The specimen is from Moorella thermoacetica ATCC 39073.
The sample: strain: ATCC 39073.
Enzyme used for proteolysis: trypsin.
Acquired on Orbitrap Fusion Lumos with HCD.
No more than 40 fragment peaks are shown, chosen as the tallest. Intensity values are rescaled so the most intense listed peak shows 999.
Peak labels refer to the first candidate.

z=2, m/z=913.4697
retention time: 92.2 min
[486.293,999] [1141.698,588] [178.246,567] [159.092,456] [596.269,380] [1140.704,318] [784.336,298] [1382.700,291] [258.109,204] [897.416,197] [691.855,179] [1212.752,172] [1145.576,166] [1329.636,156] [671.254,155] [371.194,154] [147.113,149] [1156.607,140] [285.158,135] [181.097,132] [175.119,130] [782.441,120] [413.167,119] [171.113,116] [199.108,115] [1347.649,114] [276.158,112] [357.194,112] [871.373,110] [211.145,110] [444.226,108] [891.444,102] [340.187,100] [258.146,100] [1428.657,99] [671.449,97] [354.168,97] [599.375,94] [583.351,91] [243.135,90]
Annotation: y1 147.113; y2 276.158; y4 486.293; y5 599.375; y10 1156.607; y12 1382.700; y12^2+ 691.855; b2 171.113; b3 357.194; b4 444.226; y2-H2O 258.146; int. PLE 340.187; int. PEGE 413.167; int. PEGEEE 671.254; immonium W 159.092
Possible identities:
1. LGWSPEGEEEIIPLEK, probability 99%
Theoretical neutral mass: 1824.9145 Da | Precursor mass error: +5.6 ppm | Explained intensity: 40% | Bonds covered: 8 of 15 | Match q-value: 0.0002 | Neutral mass: 1824.925 Da